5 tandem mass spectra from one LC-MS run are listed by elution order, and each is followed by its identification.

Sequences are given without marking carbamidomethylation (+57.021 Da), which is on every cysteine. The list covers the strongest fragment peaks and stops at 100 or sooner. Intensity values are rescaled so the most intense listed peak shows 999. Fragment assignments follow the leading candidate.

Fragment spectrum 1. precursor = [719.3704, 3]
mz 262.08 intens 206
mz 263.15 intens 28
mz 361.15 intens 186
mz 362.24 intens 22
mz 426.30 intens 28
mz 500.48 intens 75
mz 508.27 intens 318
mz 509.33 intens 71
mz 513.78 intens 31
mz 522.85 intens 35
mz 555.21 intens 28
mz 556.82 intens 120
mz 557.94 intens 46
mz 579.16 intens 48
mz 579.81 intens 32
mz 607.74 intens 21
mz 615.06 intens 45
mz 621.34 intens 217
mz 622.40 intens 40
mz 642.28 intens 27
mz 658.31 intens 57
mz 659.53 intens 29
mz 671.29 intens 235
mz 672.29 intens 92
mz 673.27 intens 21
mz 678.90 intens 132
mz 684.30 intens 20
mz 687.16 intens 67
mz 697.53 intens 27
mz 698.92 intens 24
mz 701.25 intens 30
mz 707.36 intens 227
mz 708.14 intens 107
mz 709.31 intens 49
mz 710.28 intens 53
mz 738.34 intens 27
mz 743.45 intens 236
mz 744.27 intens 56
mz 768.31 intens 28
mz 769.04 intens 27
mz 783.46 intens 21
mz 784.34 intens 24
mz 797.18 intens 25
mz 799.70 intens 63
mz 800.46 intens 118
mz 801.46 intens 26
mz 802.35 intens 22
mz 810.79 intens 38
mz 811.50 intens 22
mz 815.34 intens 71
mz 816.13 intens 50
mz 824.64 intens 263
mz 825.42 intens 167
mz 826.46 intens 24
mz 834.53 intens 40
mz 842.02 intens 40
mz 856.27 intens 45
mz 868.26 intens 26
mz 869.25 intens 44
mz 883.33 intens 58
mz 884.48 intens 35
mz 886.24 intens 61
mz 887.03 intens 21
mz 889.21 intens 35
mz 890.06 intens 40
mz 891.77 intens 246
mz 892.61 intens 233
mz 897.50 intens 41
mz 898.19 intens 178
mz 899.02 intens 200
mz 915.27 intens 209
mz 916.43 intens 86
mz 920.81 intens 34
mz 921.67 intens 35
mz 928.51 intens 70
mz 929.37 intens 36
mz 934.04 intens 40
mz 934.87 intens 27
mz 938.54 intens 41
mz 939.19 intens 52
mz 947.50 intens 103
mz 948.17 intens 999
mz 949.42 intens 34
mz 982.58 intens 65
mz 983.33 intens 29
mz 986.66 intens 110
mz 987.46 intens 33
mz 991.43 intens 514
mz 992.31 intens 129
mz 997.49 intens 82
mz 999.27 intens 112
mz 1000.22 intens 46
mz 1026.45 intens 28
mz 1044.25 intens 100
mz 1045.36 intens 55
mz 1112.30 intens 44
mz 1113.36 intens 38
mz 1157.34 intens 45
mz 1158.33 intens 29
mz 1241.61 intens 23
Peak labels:
| m/z | ion |
|---|---|
| 262.08 | y2 |
| 361.15 | y3 |
| 362.24 | y3 isotope |
| 508.27 | y4 |
| 509.33 | y4 isotope |
| 556.82 | b10++ |
| 621.34 | b11++ |
| 671.29 | y5 |
| 672.29 | y5 isotope |
| 678.90 | b12++ |
| 687.16 | b6 |
| 743.45 | b13++ |
| 800.46 | y6 |
| 801.46 | y6 isotope |
| 815.34 | b7 |
| 898.19 | b15++ or y7-NH3 |
| 915.27 | y7 |
| 916.43 | y7 isotope |
| 928.51 | b8 |
| 929.37 | b8 isotope |
| 948.17 | b16++ |
| 986.66 | y16++ |
| 991.43 | b17++ |
| 999.27 | b9 |
| 1000.22 | b9 isotope |
| 1044.25 | y8 |
| 1045.36 | y8 isotope |
| 1157.34 | y9 |
| 1158.33 | y9 isotope |
| 1241.61 | b11 |
Top hit: LAMELEKIALEDEYFVSR
Estimated confidence: 0.99
Not ruled out: none in contention
Bond coverage: 13 of 17
Source protein: Citrate synthase (gltA, A0A2A4AFR7)
Residues: 344-361

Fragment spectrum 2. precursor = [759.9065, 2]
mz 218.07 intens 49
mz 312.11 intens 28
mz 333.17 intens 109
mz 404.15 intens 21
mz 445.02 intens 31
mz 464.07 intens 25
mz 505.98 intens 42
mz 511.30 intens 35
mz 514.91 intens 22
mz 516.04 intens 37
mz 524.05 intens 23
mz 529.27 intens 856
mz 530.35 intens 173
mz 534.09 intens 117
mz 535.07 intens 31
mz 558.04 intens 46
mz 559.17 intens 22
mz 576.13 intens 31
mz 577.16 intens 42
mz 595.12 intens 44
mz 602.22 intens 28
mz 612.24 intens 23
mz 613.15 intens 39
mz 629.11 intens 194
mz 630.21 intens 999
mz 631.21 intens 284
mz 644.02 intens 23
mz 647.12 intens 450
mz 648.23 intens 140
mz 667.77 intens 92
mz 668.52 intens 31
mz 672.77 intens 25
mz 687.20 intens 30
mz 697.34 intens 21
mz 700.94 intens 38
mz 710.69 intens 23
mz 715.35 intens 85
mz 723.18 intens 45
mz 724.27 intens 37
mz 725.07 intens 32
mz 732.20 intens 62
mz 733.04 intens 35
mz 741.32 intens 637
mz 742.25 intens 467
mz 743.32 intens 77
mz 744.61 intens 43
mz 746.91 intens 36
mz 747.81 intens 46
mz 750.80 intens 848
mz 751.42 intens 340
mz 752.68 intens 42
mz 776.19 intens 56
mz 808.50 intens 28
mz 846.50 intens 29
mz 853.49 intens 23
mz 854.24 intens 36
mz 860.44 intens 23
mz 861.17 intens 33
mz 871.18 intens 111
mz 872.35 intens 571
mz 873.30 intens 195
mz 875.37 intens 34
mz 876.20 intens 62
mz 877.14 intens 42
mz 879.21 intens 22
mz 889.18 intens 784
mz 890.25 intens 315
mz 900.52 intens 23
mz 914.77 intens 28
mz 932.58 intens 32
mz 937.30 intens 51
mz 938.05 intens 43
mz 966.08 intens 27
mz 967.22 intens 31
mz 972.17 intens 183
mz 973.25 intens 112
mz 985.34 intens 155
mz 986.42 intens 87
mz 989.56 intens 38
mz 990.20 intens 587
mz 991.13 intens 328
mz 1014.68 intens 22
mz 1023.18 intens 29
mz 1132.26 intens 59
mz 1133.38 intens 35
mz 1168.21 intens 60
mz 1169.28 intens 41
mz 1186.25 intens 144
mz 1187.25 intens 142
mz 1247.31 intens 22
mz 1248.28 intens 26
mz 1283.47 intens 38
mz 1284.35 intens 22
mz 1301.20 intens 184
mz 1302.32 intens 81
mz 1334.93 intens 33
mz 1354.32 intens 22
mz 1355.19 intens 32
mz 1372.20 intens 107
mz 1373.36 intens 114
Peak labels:
| m/z | ion |
|---|---|
| 218.07 | y2 |
| 333.17 | y3 |
| 505.98 | a5 |
| 516.04 | b5-H2O |
| 529.27 | y5 |
| 530.35 | y5 isotope |
| 534.09 | b5 |
| 535.07 | b5 isotope |
| 613.15 | y6-NH3 |
| 629.11 | b6-H2O |
| 630.21 | y6 |
| 631.21 | y6 isotope |
| 647.12 | b6 |
| 648.23 | b6 isotope |
| 667.77 | y12++ |
| 715.35 | y13-H2O++ |
| 750.80 | parent-H2O++ |
| 854.24 | y8-H2O |
| 871.18 | b8-H2O |
| 872.35 | y8 |
| 873.30 | y8 isotope |
| 889.18 | b8 |
| 890.25 | b8 isotope |
| 972.17 | b9-H2O |
| 973.25 | b9-H2O isotope |
| 985.34 | y9 |
| 986.42 | y9 isotope |
| 990.20 | b9 |
| 991.13 | b9 isotope |
| 1186.25 | b11 |
| 1247.31 | y11 |
| 1283.47 | b12-H2O |
| 1284.35 | b12-H2O isotope |
Top hit: ALSDFLLETPVDAK
Estimated confidence: 0.99
Not ruled out: none in contention
Bond coverage: 8 of 13

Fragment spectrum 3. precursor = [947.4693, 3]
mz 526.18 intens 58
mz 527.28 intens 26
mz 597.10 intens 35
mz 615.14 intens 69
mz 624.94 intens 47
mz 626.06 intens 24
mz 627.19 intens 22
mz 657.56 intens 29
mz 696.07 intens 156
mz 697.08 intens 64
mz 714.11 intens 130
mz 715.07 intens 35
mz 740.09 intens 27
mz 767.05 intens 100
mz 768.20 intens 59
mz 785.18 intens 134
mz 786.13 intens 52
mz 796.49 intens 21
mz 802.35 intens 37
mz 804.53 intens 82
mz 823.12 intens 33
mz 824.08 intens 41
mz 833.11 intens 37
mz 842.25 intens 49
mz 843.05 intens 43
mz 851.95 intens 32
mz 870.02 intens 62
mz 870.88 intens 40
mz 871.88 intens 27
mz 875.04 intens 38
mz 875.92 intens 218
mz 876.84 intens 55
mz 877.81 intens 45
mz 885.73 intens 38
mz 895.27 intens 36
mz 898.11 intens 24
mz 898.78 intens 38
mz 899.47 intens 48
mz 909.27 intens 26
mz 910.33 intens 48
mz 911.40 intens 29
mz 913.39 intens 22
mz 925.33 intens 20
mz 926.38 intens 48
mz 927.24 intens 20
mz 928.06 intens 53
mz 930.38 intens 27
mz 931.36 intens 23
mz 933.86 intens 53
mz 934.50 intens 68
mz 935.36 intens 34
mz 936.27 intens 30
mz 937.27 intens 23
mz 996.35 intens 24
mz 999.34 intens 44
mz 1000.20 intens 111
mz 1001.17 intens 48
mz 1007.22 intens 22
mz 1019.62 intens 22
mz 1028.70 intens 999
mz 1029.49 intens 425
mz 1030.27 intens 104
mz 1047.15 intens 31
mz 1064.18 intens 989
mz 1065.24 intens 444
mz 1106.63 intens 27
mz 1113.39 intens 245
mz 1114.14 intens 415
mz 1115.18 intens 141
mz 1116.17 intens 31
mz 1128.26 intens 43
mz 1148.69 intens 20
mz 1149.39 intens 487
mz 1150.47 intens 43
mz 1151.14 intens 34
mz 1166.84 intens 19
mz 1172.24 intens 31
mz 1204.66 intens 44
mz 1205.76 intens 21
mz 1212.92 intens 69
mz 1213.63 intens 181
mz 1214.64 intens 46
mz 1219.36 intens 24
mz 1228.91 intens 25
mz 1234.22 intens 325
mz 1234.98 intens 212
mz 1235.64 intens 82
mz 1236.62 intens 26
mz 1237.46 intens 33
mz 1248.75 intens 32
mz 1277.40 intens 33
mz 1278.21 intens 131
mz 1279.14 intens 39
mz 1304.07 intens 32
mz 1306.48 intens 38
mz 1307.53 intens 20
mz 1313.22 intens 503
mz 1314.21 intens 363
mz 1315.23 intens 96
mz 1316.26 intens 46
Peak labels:
| m/z | ion |
|---|---|
| 615.14 | b7 |
| 696.07 | b8-H2O |
| 697.08 | b8-H2O isotope |
| 714.11 | b8 |
| 715.07 | b8 isotope |
| 767.05 | b9-H2O |
| 785.18 | b9 |
| 786.13 | b9 isotope |
| 875.92 | b20-H2O++ |
| 1000.20 | y19++ |
| 1028.70 | y20++ |
| 1064.18 | y21++ |
| 1113.39 | y22++ |
| 1149.39 | y23++ |
| 1313.22 | y12 |
| 1314.21 | y12 isotope |
Top hit: ASADAQAVAGDEAAVAEAVADVDVAELRR
Estimated confidence: 0.90
Not ruled out: none in contention
Bond coverage: 6 of 28
Source protein: Protein GrpE (grpE, B2UBP7)
Residues: 41-69

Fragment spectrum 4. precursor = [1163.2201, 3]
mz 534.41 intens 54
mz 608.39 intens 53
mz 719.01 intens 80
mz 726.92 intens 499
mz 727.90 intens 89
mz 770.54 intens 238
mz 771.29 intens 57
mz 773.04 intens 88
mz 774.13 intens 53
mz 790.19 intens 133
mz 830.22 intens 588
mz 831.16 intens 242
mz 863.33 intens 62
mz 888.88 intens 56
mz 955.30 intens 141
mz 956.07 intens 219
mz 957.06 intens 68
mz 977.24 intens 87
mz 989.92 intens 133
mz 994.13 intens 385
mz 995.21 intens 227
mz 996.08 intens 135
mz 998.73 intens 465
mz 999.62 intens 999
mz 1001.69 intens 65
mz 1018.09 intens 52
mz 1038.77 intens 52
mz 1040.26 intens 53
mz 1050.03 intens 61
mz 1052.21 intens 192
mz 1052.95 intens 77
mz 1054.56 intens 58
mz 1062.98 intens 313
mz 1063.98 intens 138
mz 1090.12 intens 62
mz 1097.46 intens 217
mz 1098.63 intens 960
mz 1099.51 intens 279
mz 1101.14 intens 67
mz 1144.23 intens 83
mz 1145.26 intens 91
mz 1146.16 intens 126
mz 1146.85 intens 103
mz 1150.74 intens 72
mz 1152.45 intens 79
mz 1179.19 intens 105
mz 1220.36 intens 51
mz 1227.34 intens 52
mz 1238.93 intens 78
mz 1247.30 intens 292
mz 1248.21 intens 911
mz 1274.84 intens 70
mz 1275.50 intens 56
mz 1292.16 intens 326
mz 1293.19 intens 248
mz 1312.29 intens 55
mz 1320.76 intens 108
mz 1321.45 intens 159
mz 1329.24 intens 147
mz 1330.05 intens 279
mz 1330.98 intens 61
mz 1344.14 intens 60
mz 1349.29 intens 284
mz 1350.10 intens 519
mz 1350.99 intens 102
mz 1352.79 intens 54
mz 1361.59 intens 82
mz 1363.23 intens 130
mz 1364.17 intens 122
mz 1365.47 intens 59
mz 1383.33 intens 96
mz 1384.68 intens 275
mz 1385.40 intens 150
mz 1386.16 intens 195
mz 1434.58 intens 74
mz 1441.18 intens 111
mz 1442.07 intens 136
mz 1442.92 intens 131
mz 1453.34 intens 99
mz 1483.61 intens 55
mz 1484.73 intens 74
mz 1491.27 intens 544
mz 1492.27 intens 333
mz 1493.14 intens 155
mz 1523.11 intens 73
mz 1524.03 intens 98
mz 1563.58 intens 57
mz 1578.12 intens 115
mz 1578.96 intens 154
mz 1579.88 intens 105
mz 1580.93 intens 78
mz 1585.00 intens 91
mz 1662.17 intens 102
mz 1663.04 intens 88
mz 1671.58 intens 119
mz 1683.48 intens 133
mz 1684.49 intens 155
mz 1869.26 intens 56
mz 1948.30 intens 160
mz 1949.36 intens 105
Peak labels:
| m/z | ion |
|---|---|
| 719.01 | b6 |
| 726.92 | y14++ |
| 773.04 | b7-NH3 |
| 774.13 | b7-NH3 isotope |
| 790.19 | b7 |
| 830.22 | y8 |
| 831.16 | y8 isotope |
| 863.33 | y17++ |
| 955.30 | y19++ |
| 977.24 | b9-NH3 |
| 989.92 | y20-H2O++ |
| 994.13 | b9 |
| 995.21 | b9 isotope |
| 998.73 | y20++ |
| 1040.26 | y10 |
| 1062.98 | y21++ |
| 1097.46 | y11 |
| 1098.63 | y22++ |
| 1179.19 | b12 |
| 1247.30 | y26++ |
| 1292.16 | b13 |
| 1293.19 | b13 isotope |
| 1329.24 | b27++ |
| 1350.10 | y28++ |
| 1363.23 | b14 |
| 1364.17 | b14 isotope |
| 1385.40 | y29++ |
| 1434.58 | y14-H2O |
| 1442.07 | y30++ |
| 1491.27 | b15 |
| 1492.27 | b15 isotope |
| 1523.11 | y31++ |
| 1585.00 | b32++ |
| 1662.17 | b34-H2O++ |
| 1671.58 | b34++ |
Top hit: NDVNYLAGFGGALAQSPSDASPEEGPLPGDLETAK
Estimated confidence: 0.99
Not ruled out: none in contention
Bond coverage: 17 of 34

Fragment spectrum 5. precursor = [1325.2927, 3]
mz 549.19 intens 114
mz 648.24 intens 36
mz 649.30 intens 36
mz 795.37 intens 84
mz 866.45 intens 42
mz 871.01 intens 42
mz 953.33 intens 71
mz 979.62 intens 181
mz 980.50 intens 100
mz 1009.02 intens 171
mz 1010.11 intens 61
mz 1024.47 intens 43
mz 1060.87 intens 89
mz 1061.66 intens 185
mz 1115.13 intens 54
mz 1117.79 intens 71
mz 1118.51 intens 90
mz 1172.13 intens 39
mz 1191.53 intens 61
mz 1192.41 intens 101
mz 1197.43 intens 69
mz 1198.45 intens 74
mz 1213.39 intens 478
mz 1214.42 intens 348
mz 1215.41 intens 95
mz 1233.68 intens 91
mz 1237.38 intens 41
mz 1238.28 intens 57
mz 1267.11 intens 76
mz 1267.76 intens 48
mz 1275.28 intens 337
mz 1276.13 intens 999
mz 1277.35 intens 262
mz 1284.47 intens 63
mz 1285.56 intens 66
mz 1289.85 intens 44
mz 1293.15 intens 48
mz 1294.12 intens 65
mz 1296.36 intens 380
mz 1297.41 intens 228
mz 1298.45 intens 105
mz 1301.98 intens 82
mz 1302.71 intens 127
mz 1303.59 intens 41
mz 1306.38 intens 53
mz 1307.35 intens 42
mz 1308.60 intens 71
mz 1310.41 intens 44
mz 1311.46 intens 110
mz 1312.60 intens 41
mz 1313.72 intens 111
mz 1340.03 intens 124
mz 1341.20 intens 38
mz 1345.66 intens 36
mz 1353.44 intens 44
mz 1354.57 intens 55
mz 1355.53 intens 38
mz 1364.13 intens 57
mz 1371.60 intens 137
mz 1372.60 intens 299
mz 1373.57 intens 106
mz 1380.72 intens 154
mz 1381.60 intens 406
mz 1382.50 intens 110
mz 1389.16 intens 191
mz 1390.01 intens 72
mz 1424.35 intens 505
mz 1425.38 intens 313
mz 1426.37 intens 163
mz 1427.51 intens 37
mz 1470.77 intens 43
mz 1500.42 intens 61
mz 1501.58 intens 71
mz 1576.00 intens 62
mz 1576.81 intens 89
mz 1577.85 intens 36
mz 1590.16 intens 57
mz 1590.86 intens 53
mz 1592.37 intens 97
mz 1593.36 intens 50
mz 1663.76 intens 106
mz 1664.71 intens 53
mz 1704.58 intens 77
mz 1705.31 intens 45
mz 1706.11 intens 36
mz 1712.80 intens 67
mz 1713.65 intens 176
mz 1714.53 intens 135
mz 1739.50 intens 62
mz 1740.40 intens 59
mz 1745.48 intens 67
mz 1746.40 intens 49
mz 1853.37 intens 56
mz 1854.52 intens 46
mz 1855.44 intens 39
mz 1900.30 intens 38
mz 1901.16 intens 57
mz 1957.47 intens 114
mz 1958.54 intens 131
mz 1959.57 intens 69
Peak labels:
| m/z | ion |
|---|---|
| 549.19 | y4 |
| 648.24 | y5 |
| 795.37 | y6 |
| 953.33 | y8 |
| 979.62 | y17++ |
| 1009.02 | b19++ |
| 1060.87 | y18++ |
| 1117.79 | y19++ |
| 1172.13 | b22++ |
| 1191.53 | y20++ |
| 1192.41 | y32+++ |
| 1197.43 | b11 |
| 1213.39 | y10 |
| 1214.42 | y10 isotope |
| 1237.38 | b23++ |
| 1275.28 | y22++ |
| 1284.47 | y11 |
| 1296.36 | b12 |
| 1297.41 | b12 isotope |
| 1301.98 | b24++ or y23-H2O++ |
| 1311.46 | y23++ |
| 1340.03 | y24++ |
| 1345.66 | b25++ |
| 1371.60 | y12 |
| 1372.60 | b26-NH3++ or b26-H2O++ |
| 1381.60 | b26++ |
| 1389.16 | y25++ |
| 1424.35 | b14 |
| 1425.38 | b14 isotope |
| 1500.42 | y13 |
| 1501.58 | y13 isotope |
| 1576.00 | y28++ |
| 1590.16 | b30++ |
| 1592.37 | b16 |
| 1593.36 | b16 isotope |
| 1663.76 | b31++ |
| 1713.65 | b32++ |
| 1745.48 | y15 |
| 1746.40 | y15 isotope |
| 1900.30 | b35++ |
| 1957.47 | y17 |
| 1958.54 | y17 isotope |
Top hit: LGDIIHSSPNYVGAPAFNYPDNMESAPYSAFVSTWR
Estimated confidence: 0.99
Not ruled out: none in contention
Bond coverage: 21 of 35

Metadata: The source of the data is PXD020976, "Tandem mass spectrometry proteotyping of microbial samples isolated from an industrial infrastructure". Microbial isolates from water of two industrial radionuclide storage pools were cultured and identified by tandem mass spectrometry proteotyping (phylopeptidomics). Each isolate proteome was analysed to determine its taxonomy, with no experimental comparison between conditions. The digest was prepared with trypsin. MS instrument: LTQ Orbitrap. Low-resolution MS/MS; allow 0.5 m/z on fragment masses.